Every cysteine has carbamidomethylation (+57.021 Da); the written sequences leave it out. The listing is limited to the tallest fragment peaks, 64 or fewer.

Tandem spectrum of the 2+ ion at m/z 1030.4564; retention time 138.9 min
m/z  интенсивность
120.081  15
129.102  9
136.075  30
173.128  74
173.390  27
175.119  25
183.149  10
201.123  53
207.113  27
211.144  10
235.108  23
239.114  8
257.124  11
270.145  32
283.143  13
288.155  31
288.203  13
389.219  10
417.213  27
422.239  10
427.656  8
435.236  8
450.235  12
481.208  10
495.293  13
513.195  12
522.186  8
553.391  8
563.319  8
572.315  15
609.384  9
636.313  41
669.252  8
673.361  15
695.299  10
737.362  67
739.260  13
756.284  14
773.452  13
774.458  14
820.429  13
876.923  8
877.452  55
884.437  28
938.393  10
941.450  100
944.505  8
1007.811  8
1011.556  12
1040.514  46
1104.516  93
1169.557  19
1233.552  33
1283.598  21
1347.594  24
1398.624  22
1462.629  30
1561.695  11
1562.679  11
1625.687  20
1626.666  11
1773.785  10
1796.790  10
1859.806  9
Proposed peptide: TVSFYDNEYGFTSNM[Oxidation]IR
Probability correct: 99%
Also possible: n/a
Modifications: oxidation on M15
Formula: C91H130N22O31S
Share of listed intensity explained: 77%
Bond coverage: 13 of 16
Stretches of unproven order: T1-V2, F4-Y5, S13-N14
What each peak is:
ion	m/z
y(8)	941.450
y(9)	1104.516
a(2)	173.128
y(6)	737.362
y(8)-CH4SO	877.452
b(2)	201.123
y(9)-CH4SO	1040.514
y(5)	636.313
y(10)	1233.552
b(3)-H2O	270.145
b(3)	288.155
immonium Y	136.075
y(12)	1462.629
y(7)	884.437
internal SF-CO	207.113
b(4)-H2O	417.213
y(1)	175.119
y(11)	1347.594
internal SF	235.108
y(12)-CH4SO	1398.624
y(11)-CH4SO	1283.598
b(14)	1625.687
y(10)-CH4SO	1169.557
y(6)-CH4SO	673.361
y(5)-CH4SO	572.315
immonium F	120.081
y(7)-CH4SO	820.429
y(2)	288.203
internal SFYD	513.195
y(13)-CH4SO	1561.695
b(8)-H2O	938.393
b(6)-H2O	695.299
y(15)	1859.806
internal YDNE	522.186
y(3)	435.236

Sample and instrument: Experimental condition: organism: human gut microbiota; material: fecal microbes (stool). The digest was prepared with trypsin. Fragmentation was carried out by HCD, with Orbitrap Fusion as the instrument.